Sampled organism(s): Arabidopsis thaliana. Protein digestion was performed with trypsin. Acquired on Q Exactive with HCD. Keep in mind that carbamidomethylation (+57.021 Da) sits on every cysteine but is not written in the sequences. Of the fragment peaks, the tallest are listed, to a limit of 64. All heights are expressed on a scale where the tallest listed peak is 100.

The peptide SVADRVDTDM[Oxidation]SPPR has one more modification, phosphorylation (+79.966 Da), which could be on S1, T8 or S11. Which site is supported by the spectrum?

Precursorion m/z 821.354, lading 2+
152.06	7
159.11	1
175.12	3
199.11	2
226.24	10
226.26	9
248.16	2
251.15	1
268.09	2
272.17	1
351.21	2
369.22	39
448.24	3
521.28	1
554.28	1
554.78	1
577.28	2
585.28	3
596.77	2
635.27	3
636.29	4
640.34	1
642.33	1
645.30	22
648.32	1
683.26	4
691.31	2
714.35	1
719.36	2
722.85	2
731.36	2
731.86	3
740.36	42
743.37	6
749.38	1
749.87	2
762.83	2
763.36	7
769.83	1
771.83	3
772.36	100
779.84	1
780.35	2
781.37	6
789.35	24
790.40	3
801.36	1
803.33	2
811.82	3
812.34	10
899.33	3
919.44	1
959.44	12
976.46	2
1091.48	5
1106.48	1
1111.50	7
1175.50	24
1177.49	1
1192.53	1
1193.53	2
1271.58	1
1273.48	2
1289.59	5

Position of the modification: S11. Written out: SVADRVDTDM[Oxidation]S[Phospho]PPR. Ion(s) y(5) at 683.26, b(9) at 959.44 and b(10) at 1106.48: match for S11, no match for T8. y(5) at 683.26, b(7) at 743.37 and b(9) at 959.44 will fit S11 but will not fit S1.

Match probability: 99%
Assigned peaks:
ion	m/z
a(2)	159.11
y(1)	175.12
y(2)	272.17
y(3)-H2O	351.21
y(3)	369.22
y(5)-H3PO4	585.28
y(10)^2	635.27
y(5)	683.26
b(7)	743.37
precursor-H3PO4^2	772.36
precursor-CH4SO^2	789.35
y(7)-H3PO4	801.36
precursor-H2O^2	812.34
y(7)	899.33
b(9)	959.44
b(10)	1106.48
b(11)-H3PO4	1175.50
b(11)	1273.48